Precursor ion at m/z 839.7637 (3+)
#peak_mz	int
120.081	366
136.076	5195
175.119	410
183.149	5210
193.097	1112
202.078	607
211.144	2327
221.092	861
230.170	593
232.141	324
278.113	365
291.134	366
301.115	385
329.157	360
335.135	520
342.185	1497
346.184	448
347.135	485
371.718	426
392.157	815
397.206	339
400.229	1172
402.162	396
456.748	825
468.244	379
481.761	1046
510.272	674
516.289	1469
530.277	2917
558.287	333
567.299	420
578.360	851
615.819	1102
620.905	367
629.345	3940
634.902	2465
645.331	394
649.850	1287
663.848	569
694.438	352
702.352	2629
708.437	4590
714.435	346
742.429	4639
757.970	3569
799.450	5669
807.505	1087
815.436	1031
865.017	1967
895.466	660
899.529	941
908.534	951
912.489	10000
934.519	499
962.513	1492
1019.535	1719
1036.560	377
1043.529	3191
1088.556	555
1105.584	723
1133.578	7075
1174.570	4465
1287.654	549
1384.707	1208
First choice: (+229.16)-GQDVIGYGNPIMMPIGEAVNGR
Confidence: secure
Molecular formula: C106[13C]4H178N29[15N]O33S2 | Mass error: -1.0 ppm | Share of listed intensity explained: 73% | Bonds covered: 18 of 21
Identified fragments:
136.076 → imm Y
175.119 → y1
183.149 → int PI-CO
193.097 → int GY-CO
211.144 → int PI
221.092 → int GY
230.170 → cleaved tag
232.141 → y2
278.113 → int GYG
329.157 → y3-NH3
335.135 → int YGN
342.185 → int PIM
346.184 → y3
392.157 → int GYGN
397.206 → int PIGE
456.748 → y9++
468.244 → int PIGEA
516.289 → y5
530.277 → b3
629.345 → b4
645.331 → y6
702.352 → y7
714.435 → a5
742.429 → b5
799.450 → b6
815.436 → y8
895.466 → y9-NH3
912.489 → y9
934.519 → a7
962.513 → b7
1019.535 → b8
1043.529 → y10
1105.584 → a9
1133.578 → b9
1174.570 → y11
1287.654 → y12
1384.707 → y13

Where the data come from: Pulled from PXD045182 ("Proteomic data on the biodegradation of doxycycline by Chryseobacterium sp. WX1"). Material from Chryseobacterium sp. P567 was analysed. Proteins were subjected to digestion with trypsin. The peptide ions were fragmented by HCD; the mass spectrometer was Orbitrap Exploris 480.